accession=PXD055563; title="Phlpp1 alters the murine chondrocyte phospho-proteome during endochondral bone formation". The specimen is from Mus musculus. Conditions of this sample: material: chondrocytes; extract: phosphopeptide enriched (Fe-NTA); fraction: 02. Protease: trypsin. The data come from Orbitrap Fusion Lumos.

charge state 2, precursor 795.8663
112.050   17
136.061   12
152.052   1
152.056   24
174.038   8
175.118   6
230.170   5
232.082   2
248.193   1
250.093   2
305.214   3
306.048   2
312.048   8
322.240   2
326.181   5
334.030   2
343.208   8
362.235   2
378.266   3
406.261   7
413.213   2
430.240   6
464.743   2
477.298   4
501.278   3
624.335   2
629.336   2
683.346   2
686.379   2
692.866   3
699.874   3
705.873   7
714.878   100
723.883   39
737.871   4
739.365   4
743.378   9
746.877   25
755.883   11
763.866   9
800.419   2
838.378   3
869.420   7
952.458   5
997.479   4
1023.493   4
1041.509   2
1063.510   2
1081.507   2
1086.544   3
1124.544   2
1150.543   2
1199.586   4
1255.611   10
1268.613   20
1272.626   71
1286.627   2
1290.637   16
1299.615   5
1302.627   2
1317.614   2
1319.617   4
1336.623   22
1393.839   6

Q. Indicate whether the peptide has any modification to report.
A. Yes, this peptide carries a TMTpro tag on the N-terminus, oxidation on M3 and phosphorylation on S5.

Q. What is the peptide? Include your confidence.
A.
* [TMTpro]-TAM[Oxidation]GS[Phospho]NQASPAR (99%)

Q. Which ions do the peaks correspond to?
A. 175.118 = y1; 305.214 = intact tag; 326.181 = y3-NH3; 343.208 = y3; 378.266 = a1; 406.261 = b1; 413.213 = y4-NH3; 430.240 = y4; 477.298 = b2; 501.278 = y5; 624.335 = b3; 629.336 = y6; 743.378 = y7; 746.877 = precursor-H3PO4(2+); 763.866 = precursor-CH4SO(2+); 869.420 = y9-H3PO4; 1063.510 = b8-H3PO4; 1150.543 = b9-H3PO4

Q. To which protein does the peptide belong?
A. Protein Niban 1 (Niban1, Q3UW53), residues 587 to 598.

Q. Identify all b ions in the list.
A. b1, b2 and b3.

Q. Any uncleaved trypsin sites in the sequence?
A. No.